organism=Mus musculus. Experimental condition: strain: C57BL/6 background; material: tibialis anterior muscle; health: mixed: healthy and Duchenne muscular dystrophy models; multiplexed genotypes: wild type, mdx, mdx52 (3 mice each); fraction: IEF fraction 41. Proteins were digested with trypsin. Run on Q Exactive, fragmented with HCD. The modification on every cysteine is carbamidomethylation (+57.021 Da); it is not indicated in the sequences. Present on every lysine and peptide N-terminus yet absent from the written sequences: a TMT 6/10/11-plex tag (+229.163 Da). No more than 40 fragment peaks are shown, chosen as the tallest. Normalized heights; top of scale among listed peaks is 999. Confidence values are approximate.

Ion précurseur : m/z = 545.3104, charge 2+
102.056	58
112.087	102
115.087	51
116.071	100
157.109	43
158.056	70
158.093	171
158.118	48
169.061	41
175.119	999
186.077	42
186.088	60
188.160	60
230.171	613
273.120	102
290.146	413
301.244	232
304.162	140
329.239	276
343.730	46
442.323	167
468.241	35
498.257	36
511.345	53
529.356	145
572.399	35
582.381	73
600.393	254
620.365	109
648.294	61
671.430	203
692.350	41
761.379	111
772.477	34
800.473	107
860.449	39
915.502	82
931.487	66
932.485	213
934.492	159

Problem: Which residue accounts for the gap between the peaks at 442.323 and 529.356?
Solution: Between the peaks lies a gap of 87.033, matching serine (S), for which the residue mass is 87.032.

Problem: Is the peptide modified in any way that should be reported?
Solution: No.

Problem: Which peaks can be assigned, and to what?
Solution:
175.119: y1 +R
290.146: y2 +D
648.294: y6
761.379: y7 +L
329.239: b1 +V
442.323: b2 +L
529.356: b3 +S
600.393: b4 +A
671.430: b5 +A
800.473: b6 +E
915.502: b7 +D
157.109: y1-H2O
158.093: y1-NH3
273.120: y2-NH3
511.345: b3-H2O
582.381: b4-H2O
301.244: a1
572.399: a4
772.477: a6
102.056: imm. E
112.087: imm. R-NH3
230.171: cleaved tag

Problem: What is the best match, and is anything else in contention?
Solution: VLSAAEDR [high, 99%]

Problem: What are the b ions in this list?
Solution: b1, b2, b3, b4, b5, b6 and b7.

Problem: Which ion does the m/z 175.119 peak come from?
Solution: The peak at m/z 175.119 is y1: the last residue (R), charge 1+.

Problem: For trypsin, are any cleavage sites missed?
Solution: Zero.